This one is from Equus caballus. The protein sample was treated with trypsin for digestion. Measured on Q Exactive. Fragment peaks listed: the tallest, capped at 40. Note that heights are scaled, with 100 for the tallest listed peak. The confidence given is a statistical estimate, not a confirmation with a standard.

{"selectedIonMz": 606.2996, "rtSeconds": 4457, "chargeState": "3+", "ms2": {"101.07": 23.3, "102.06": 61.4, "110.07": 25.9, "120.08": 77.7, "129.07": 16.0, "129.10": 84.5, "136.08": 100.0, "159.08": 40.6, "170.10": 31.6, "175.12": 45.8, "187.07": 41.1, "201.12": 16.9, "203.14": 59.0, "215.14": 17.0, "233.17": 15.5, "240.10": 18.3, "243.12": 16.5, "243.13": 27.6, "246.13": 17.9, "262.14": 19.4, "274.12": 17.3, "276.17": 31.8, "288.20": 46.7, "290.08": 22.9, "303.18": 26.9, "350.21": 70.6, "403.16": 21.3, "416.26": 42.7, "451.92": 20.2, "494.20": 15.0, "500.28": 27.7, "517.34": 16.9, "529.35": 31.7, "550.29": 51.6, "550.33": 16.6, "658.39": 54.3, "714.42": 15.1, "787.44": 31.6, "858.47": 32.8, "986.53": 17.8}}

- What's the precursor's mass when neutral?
  Neutral mass: 1815.877 Da; formula: (m/z − 1.00728) × 3.

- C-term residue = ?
  Arginine, symbol R.

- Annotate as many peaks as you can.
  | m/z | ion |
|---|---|
| 102.06 | E immonium |
| 658.39 | y5 |
| 175.12 | y1 |
| 416.26 | y3 |
| 187.07 | b2 |
| 159.08 | a2 |
| 858.47 | y7 |
| 529.35 | y4 |
| 787.44 | y6 |
| 303.18 | y2 |
| 101.07 | Q immonium |
| 403.16 | int. LEC(cam) |
| 986.53 | y8 |

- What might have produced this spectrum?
  DALEC(cam)LEQAEEIIQR
Reliability: high, 99%

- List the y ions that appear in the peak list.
  y1, y2, y3, y4, y5, y6, y7 and y8.

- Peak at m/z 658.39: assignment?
  m/z 658.39 is labelled y5, which refers to the last 5 residues (EIIQR), charge 1+.

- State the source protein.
  Interferon induced protein with tetratricopeptide repeats 5 (IFIT5, A0A9L0TSZ4), residues 124 to 138.